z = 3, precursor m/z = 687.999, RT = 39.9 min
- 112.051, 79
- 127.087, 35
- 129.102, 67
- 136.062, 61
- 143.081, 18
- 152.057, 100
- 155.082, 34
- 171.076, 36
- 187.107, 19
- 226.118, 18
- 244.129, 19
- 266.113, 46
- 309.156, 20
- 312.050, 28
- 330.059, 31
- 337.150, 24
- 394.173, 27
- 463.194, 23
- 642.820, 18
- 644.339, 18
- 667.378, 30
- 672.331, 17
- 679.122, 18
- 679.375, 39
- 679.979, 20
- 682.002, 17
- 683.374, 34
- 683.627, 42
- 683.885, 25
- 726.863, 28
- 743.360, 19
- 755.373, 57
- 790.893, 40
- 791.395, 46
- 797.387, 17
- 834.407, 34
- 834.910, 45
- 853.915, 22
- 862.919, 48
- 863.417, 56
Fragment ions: none made
Proposed peptide: unknown

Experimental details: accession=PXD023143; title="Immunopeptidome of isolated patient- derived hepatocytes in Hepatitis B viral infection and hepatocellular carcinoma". Sample organism: Homo sapiens. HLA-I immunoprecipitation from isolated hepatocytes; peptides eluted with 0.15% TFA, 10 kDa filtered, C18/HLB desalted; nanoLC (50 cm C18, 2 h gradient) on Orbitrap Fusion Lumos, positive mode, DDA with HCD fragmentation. Sample conditions: extract: HLA-I bound peptides (immunoprecipitation). No enzymatic digestion preceded the measurement of these peptides. Acquisition: HCD on Orbitrap Fusion Lumos.